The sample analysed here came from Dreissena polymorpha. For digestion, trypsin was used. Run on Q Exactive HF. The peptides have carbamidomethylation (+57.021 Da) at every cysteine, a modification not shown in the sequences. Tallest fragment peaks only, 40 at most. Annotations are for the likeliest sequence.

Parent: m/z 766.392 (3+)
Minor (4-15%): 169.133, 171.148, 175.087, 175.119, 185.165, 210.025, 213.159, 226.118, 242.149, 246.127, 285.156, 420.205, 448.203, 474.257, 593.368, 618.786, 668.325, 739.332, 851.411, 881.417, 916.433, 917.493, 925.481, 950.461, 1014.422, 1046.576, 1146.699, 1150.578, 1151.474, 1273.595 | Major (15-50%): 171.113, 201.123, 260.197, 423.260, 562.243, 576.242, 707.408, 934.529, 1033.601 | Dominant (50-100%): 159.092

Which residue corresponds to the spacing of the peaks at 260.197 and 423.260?
For a gap of 163.063, the match is tyrosine (Y), with residue mass 163.063.

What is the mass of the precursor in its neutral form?
Result 2296.154 Da; calc: (m/z − 1.00728) × 3.

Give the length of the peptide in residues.
19 residues.

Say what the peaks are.
260.20: y2, 423.26: y3, 593.37: y5, 707.41: y6, 934.53: y8, 1033.60: y9, 1146.70: y10, 925.48: y15(2+), 448.20: b4, 1014.42: b8, 1151.47: b9, 576.24: b9(2+), 739.33: b12(2+), 881.42: b15(2+), 917.49: y8-NH3, 420.21: a4, 171.11: internal-GL, 185.17: internal-LV-CO, 213.16: internal-LV, 285.16: internal-ING, 159.09: imm. W

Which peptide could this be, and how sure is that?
{"GGFWYDKCHLVNINGLYLK": "confident, 99%"}

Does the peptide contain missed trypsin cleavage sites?
Cleavage did not occur after K7; the total is 1.

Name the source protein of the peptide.
Fibrinogen C-terminal domain-containing protein (DPMN_084409, A0A9D3YBR1), residues 304 to 322.

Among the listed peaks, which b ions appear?
b4, b8, b9, b12 and b15.

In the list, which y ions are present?
y2, y3, y5, y6, y8, y9, y10 and y15.